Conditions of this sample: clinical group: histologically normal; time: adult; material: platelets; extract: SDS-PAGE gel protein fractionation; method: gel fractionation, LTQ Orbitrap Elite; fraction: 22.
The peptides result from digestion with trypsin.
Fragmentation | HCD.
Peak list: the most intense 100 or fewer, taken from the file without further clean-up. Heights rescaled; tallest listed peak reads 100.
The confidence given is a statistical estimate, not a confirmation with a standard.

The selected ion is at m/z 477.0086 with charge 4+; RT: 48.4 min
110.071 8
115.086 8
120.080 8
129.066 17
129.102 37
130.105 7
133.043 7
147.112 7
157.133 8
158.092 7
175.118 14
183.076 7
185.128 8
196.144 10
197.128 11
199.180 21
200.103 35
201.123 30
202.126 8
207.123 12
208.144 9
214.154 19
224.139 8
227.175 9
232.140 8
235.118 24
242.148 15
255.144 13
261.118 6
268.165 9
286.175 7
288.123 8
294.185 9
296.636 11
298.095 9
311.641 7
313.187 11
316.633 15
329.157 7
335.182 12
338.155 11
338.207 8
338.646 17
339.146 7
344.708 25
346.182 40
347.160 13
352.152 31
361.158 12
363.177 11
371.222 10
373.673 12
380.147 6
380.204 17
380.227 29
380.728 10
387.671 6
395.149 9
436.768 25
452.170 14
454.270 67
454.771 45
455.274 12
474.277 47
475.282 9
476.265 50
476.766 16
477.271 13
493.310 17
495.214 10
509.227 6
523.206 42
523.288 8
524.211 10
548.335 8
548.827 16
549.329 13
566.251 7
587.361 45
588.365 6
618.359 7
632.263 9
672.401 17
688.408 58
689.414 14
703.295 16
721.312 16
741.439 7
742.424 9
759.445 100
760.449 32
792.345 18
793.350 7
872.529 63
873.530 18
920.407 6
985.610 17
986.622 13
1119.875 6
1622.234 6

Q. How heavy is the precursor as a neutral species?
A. 1904.005 Da [(m/z − 1.00728) × 4].

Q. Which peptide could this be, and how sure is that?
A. AGPHC[Carbamidomethyl]PTAQLIATLKNGR, probability 99%

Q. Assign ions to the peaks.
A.
Imm-H: 110.071
b(2): 129.066
Imm-C(cam): 133.043
internal-IA-CO: 157.133
y(1)-NH3: 158.092
y(1): 175.118
internal-IA: 185.128
internal-LI-CO: 199.180
internal-AQ: 200.103
internal-PH-CO: 207.123
internal-QL-CO: 214.154
internal-LI: 227.175
y(2): 232.140
internal-PH: 235.118
internal-QL: 242.148
internal-IAT-H2O: 268.165
internal-IAT: 286.175
y(5)++: 294.185
internal-HC[Carbamidomethyl]: 298.095
internal-AQL: 313.187
y(3)-NH3: 329.157
a(4): 335.182
y(6)++: 344.708
y(3): 346.182
b(7)-H2O++: 352.152
b(7)++: 361.158
b(4): 363.177
y(7)-H2O++: 371.222
y(7)++: 380.227
y(7)++ isotope: 380.728
b(8)-H2O++: 387.671
internal-PHC[Carbamidomethyl]: 395.149
y(8)++: 436.768
internal-GPHC[Carbamidomethyl]: 452.170
y(4): 474.277
y(4) isotope: 475.282
y(9)++: 493.310
a(5): 495.214
b(5): 523.206
b(5) isotope: 524.211
y(10)-H2O++: 548.335
y(10)-NH3++: 548.827
y(10)-NH3++ isotope: 549.329
y(5): 587.361
y(5) isotope: 588.365
y(6): 688.408
y(6) isotope: 689.414
b(7)-H2O: 703.295
b(7): 721.312
y(7)-H2O: 741.439
y(7)-NH3: 742.424
y(7): 759.445
y(7) isotope: 760.449
b(8): 792.345
b(8) isotope: 793.350
y(8): 872.529
y(8) isotope: 873.530
b(9): 920.407
y(9): 985.610

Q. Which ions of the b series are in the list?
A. b2, b4, b5, b7, b8 and b9.

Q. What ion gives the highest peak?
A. That peak, m/z 759.445, is y(7): the last 7 residues (ATLKNGR), charge 1+.

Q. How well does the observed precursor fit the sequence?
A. The error is +0.1 ppm relative to the theoretical m/z of 477.0085.

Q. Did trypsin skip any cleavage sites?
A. 1 left uncut: after K15.